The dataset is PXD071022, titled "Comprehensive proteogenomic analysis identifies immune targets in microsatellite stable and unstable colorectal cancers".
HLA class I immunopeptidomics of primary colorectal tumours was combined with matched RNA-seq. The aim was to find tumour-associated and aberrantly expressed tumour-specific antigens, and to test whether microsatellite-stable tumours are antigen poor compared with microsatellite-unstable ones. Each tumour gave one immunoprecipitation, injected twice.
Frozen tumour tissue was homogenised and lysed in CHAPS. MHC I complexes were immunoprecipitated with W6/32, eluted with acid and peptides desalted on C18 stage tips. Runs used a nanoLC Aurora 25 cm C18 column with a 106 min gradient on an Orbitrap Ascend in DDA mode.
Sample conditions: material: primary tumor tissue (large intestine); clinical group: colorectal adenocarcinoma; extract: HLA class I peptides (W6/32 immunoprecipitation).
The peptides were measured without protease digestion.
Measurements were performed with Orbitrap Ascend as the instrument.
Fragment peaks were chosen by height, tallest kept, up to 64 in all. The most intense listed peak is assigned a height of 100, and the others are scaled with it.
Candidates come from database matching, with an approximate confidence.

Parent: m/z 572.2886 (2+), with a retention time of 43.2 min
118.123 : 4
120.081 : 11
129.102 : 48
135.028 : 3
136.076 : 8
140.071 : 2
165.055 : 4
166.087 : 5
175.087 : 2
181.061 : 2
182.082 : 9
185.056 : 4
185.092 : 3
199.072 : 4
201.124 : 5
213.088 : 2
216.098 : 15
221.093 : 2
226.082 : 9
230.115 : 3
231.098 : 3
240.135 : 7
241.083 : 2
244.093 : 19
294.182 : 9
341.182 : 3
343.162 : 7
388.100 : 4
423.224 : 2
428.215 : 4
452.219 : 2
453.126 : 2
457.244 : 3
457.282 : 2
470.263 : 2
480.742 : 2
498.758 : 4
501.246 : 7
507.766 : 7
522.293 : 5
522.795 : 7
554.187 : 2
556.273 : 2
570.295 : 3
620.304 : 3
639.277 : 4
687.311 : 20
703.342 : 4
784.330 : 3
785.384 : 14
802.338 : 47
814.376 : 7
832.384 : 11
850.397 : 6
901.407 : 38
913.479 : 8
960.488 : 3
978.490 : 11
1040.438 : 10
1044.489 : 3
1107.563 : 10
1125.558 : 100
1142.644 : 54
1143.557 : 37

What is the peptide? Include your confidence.
ETKSQFEKF (near certain)

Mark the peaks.
ion	m/z
imm(F)	120.081
y1	166.087
b2-18	213.088
b2	231.098
y2	294.182
b3-18	341.182
y3	423.224
b4-18	428.215
y7^2+	457.244
b8-18^2+	480.742
y8-18^2+	498.758
y8^2+	507.766
b5-18	556.273
y4	570.295
b6-18	703.342
y6	785.384
b7-18	832.384
b7	850.397
y7	913.479
b8-18	960.488
b8	978.490
Probable second peptide in the scan: NEVDGEYRY, charge 2, m/z 572.75; its peaks: y1 182.082, b2 244.093, b3 343.162, y3 501.246, y5 687.311, y6 802.338, y7 901.407